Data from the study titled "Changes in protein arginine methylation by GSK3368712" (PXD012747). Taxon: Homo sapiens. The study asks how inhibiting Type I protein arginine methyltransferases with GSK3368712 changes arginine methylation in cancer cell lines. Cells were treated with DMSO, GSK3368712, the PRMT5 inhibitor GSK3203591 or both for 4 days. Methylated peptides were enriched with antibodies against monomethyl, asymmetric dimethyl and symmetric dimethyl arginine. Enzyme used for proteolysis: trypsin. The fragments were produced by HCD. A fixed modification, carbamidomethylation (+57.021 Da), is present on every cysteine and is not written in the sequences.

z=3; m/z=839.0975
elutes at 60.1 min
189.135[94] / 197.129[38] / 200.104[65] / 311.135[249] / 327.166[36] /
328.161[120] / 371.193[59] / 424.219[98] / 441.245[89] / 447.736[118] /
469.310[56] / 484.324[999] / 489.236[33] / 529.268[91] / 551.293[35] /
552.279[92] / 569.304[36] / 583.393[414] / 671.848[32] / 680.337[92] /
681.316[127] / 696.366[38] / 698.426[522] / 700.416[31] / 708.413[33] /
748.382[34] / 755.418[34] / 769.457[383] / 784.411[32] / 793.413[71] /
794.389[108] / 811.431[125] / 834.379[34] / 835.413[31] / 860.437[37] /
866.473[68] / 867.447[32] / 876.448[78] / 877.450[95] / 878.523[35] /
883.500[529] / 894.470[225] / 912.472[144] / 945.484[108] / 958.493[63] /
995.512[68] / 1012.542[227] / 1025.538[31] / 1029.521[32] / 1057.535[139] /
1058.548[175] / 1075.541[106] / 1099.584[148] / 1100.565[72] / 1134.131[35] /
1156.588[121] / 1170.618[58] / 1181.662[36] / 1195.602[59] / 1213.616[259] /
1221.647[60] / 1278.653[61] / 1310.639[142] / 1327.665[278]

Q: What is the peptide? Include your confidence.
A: QAQLQELTYLNGGSENADVPVVR(me), 0.99

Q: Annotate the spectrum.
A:
m/z 189.135: y(1)
m/z 197.129: internal VP
m/z 200.104: b(2)
m/z 311.135: b(3)-NH3
m/z 328.161: b(3)
m/z 371.193: internal LQE
m/z 424.219: b(4)-NH3
m/z 441.245: b(4)
m/z 484.324: y(4)
m/z 551.293: b(5)-H2O
m/z 552.279: b(5)-NH3
m/z 569.304: b(5)
m/z 583.393: y(5)
m/z 680.337: b(6)-H2O
m/z 681.316: b(6)-NH3
m/z 698.426: y(6)
m/z 769.457: y(7)
m/z 793.413: b(7)-H2O
m/z 811.431: b(7)
m/z 866.473: y(8)-NH3
m/z 883.500: y(8)
m/z 894.470: b(8)-H2O
m/z 912.472: b(8)
m/z 995.512: y(9)-NH3
m/z 1012.542: y(9)
m/z 1057.535: b(9)-H2O
m/z 1075.541: b(9)
m/z 1099.584: y(10)
m/z 1156.588: y(11)
m/z 1170.618: b(10)-H2O
m/z 1195.602: y(12)-H2O
m/z 1213.616: y(12)
m/z 1310.639: y(13)-NH3
m/z 1327.665: y(13)

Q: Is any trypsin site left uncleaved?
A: Zero missed sites.

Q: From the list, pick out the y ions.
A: y1, y4, y5, y6, y7, y8, y9, y10, y11, y12 and y13.